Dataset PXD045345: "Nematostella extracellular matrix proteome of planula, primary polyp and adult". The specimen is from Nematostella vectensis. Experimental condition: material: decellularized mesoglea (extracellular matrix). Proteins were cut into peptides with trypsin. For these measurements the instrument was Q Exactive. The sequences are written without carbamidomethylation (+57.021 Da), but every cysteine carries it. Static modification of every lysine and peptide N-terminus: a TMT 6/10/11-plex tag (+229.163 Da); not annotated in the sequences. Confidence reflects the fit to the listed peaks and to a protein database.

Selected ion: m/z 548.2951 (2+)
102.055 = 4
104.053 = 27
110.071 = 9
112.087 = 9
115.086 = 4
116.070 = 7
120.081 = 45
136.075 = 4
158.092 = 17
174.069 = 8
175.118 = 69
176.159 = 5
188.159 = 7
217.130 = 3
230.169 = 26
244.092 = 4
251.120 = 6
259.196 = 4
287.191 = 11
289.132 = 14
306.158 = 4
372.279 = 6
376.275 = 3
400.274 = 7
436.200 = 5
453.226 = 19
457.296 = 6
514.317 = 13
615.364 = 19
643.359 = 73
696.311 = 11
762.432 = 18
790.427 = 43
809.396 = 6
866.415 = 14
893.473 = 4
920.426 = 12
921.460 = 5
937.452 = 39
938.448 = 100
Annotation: y1 = 175.118, y2 = 306.158, y3 = 453.226, y6 = 696.311, y7 = 809.396, b1 = 287.191, b2 = 400.274, b3 = 457.296, b4 = 514.317, b5 = 643.359, b6 = 790.427, b7 = 921.460, y1-NH3 = 158.092, y2-NH3 = 289.132, y3-NH3 = 436.200, a1 = 259.196, a2 = 372.279, a5 = 615.364, a6 = 762.432, a7 = 893.473, int. GGE = 244.092, imm. E = 102.055, imm. M = 104.053, imm. R-NH3 = 112.087, imm. F = 120.081, tag ion = 230.169
Best match: GLGGEFMR [confident]
Modified residues: only the fixed ones
Calculated mass: 1094.5746 Da
Mass error: +1.0 ppm
Source protein: Tubulin-specific chaperone D (NEMVEDRAFT_v1g123924, A7SMP4)
Residues: 609-616
Species: Nematostella vectensis
Residues the ladder does not order: none